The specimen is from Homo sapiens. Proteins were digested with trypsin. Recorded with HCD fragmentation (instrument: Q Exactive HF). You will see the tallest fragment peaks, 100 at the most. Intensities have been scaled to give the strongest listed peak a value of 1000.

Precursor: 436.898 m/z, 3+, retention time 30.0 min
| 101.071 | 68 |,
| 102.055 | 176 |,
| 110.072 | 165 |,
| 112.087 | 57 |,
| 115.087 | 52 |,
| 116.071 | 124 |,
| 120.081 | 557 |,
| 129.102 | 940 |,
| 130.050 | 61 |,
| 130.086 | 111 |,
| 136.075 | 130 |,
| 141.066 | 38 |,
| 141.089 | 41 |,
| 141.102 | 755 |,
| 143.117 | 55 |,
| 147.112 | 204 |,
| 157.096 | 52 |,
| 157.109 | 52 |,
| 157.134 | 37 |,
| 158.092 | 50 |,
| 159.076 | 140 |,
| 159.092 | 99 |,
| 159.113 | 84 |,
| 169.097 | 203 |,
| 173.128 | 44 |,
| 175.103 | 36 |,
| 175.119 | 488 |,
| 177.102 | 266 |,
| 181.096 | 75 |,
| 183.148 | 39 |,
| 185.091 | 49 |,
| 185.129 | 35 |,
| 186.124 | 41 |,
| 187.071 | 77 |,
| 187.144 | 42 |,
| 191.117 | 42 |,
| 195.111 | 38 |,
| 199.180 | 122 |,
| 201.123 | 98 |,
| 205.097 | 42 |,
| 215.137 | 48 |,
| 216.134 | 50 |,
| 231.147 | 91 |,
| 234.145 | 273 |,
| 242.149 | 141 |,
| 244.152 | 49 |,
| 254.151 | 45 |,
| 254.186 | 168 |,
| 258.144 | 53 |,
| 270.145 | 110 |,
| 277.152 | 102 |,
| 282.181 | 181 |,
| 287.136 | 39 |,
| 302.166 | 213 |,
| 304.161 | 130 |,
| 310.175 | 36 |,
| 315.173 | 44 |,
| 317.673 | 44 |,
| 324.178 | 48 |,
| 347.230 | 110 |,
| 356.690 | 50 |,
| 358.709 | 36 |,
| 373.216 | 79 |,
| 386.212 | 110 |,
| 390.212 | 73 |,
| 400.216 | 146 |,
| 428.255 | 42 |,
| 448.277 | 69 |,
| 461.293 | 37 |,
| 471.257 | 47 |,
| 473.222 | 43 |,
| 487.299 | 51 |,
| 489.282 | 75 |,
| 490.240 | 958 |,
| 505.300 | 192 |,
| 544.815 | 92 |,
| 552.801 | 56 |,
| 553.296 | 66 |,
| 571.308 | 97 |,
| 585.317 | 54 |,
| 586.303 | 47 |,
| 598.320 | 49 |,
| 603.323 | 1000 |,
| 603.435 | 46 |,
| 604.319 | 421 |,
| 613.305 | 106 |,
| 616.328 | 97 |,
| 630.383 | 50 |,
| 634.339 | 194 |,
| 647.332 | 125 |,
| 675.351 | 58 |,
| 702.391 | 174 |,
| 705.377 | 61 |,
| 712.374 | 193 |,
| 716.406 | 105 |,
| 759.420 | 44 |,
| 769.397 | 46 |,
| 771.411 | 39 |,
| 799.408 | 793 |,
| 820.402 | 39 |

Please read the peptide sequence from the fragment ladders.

Precursor m/z = 436.898, charge = 3+, neutral mass = 1307.672 Da.

y series, C-terminal residue first, counted from water plus a proton (19.018):
y1 147.112: +128.094 = K
y2 234.145: +87.033 = S
y3 347.230: +113.085 = L/I
y4 448.277: +101.047 = T
y5 505.300: +57.023 = G
y6 634.339: +129.039 = a gap consistent with E
y7 705.377: +71.038 = A
y8 820.402: +115.025 = D
Whole peptide (MH+) minus the last y ion: 488.28 = an unread stretch

Starting from a proton (1.007), the b series reads from the N-terminus:
b2 205.097: +204.090 = possibly F + G
b4 390.212: +185.115 = possibly G + K
b5 489.282: +99.070 = V
b6 604.319: +115.037 = D
b7 675.351: +71.032 = A

So far the sequence reads [204.090 Da][185.115 Da]VDA[129.039 Da]GTLSK, with masses in place of the unread parts. Mass does not tell L from I, so L stands for either.

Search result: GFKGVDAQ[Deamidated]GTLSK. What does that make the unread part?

Gap 204.090 -> GF (204.090)
Gap 185.115 -> KG (185.116)
Gap 129.039 -> Q[Deamidated] (129.043)
The whole peptide comes to 1307.672 Da, against 1307.672 measured.

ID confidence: 99%
What each peak is:
mz,ion
129.102,y1-H2O
120.081,F immonium
604.319,b6
234.145,y2
177.102,a2
147.112,y1
634.339,y6
505.300,y5
400.216,int. KGVD
130.086,y1-NH3
347.230,y3
616.328,y6-H2O
489.282,b5
390.212,b4
448.277,y4
705.377,y7
675.351,b7
552.801,y11^2+
216.134,y2-H2O
158.092,b3-H2O^2+
244.152,y5-H2O^2+
586.303,b6-H2O
317.673,y6^2+
473.222,b10-NH3^2+
205.097,b2
820.402,y8